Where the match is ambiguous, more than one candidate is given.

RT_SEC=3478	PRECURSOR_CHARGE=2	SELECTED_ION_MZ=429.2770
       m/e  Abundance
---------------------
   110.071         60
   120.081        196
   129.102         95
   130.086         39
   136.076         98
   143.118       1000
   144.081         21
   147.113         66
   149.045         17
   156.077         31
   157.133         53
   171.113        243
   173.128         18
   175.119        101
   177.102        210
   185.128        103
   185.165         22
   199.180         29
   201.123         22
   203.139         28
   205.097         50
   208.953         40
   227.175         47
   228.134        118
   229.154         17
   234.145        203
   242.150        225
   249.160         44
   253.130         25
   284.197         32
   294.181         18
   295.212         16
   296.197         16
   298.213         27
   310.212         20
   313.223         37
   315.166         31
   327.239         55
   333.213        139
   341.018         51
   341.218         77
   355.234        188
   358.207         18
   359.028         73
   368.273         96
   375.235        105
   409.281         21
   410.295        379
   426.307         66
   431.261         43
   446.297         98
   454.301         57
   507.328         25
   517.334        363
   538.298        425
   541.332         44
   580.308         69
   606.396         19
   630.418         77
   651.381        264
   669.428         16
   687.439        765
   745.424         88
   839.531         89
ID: GLGIALVSK
P(correct): 99%
Elemental formula: C39H72N10O11 | Theoretical neutral mass: 856.5382 Da | Backbone bonds with an ion: 7 of 8 | Precursor neutral mass: 856.539 Da | Specificity: one end was not made by the enzyme | Order taken from the database: G1-L2
Peak labels: y(1)-H2O = 129.102; y(1)-NH3 = 130.086; a(2) = 143.118; y(1) = 147.113; internal IA-CO = 157.133; b(2) = 171.113; internal IA = 185.128; b(3) = 228.134; y(2) = 234.145; internal GIA = 242.150; internal LGI = 284.197; internal IAL = 298.213; a(4) = 313.223; y(3) = 333.213; b(4) = 341.218; internal LGIA = 355.234; y(4) = 446.297; b(6)-H2O = 507.328; y(5) = 517.334; b(7)-H2O = 606.396; y(6) = 630.418; y(7)-H2O = 669.428; y(7) = 687.439

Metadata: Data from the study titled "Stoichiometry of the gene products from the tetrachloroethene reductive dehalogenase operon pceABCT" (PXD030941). Digested with trypsin. The mass spectrometer was Orbitrap Exploris 480.